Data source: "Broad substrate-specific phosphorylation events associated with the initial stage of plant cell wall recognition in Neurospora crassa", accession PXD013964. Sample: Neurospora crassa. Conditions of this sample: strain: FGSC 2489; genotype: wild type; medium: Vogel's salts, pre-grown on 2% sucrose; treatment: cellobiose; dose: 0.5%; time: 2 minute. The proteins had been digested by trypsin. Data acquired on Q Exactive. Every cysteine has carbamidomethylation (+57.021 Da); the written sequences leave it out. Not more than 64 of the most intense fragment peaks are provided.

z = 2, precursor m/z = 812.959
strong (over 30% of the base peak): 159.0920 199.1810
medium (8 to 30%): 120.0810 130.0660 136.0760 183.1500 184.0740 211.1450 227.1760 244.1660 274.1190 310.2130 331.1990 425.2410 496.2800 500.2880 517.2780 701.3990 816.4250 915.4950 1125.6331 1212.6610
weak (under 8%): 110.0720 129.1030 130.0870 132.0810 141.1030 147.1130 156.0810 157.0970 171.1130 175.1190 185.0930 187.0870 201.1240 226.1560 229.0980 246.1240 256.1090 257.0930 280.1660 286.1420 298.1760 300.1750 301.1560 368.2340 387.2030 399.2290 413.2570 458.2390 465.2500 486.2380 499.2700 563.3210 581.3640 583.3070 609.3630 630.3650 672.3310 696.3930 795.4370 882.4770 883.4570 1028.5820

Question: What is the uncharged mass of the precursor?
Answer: Take the m/z, subtract 1.00728, multiply what remains by 2, and you get 1623.903 Da.

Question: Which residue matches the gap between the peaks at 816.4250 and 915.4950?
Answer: The gap equals 99.0700 and corresponds to valine (V), which has a residue mass of 99.0684.

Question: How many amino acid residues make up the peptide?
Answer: The peptide has 14 residues.

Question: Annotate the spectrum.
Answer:
147.1130 → y_1
244.1660 → y_2
331.1990 → y_3
517.2780 → y_4
630.3650 → y_5
701.3990 → y_6
816.4250 → y_7
915.4950 → y_8
1028.5820 → y_9
1125.6331 → y_10
563.3210 → y_10^2+
1212.6610 → y_11
227.1760 → b_2
413.2570 → b_3
500.2880 → b_4
129.1030 → y_1-H2O
130.0870 → y_1-NH3
226.1560 → y_2-H2O
499.2700 → y_4-H2O
199.1810 → a_2
157.0970 → internal SP-CO
183.1500 → internal PI-CO
185.0930 → internal SP
211.1450 → internal PI
246.1240 → internal WS-CO
256.1090 → internal WS-H2O
274.1190 → internal WS
280.1660 → internal SPI-H2O
286.1420 → internal VDA
298.1760 → internal SPI
310.2130 → internal PIV
387.2030 → internal LWS
425.2410 → internal PIVD
458.2390 → internal AIWS
486.2380 → internal DAIW
496.2800 → internal PIVDA
609.3630 → internal PIVDAI
159.0920 → immonium W

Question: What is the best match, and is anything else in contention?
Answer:
1) LLWSPIVDAIWSPK	confident, 99%

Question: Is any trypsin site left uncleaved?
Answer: Missed sites: 0.

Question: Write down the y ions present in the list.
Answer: y1, y2, y3, y4, y5, y6, y7, y8, y9, y10 and y11.

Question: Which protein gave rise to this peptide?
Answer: Acetyl-coenzyme A transporter 1 (NCU09101, Q7SFP9), residues 159 to 172.